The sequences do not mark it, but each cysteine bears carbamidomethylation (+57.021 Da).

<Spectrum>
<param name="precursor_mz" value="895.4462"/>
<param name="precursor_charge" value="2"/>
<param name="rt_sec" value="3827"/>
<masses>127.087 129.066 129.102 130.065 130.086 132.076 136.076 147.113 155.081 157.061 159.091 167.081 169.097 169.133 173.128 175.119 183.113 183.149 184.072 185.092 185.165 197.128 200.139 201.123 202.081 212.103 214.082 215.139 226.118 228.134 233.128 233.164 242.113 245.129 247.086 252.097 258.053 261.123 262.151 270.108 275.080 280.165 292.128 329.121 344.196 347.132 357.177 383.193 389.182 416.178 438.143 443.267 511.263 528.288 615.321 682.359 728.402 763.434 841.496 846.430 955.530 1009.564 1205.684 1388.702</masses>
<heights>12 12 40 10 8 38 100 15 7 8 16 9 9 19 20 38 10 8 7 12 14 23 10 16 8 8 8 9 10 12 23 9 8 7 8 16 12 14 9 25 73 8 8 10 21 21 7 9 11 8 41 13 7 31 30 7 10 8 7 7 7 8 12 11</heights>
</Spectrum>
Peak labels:
- 147.113: y1
- 763.434: y7
- 1009.564: y9
- 1205.684: y11
- 275.080: b2
- 438.143: b3
- 129.102: y1-H2O
- 130.086: y1-NH3
- 258.053: b2-NH3
- 247.086: a2
- 344.196: internal FPV
- 443.267: internal PVFV
- 136.076: imm(Y)
Peptide call: NCYFPVFVSSTVLEK
Match probability: 0.90
Elemental formula: C83H124N18O24S
Monoisotopic mass: 1788.8757 Da
Precursor mass error: +1.2 ppm
Intensity explained: 35%
Bond coverage: 6 of 14
Neutral mass: 1788.878 Da
Residues the ladder does not order: N1-C2, P5-V6, F7-V8, S9-E14

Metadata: Digestion enzyme: trypsin. Peptide fragmentation: HCD.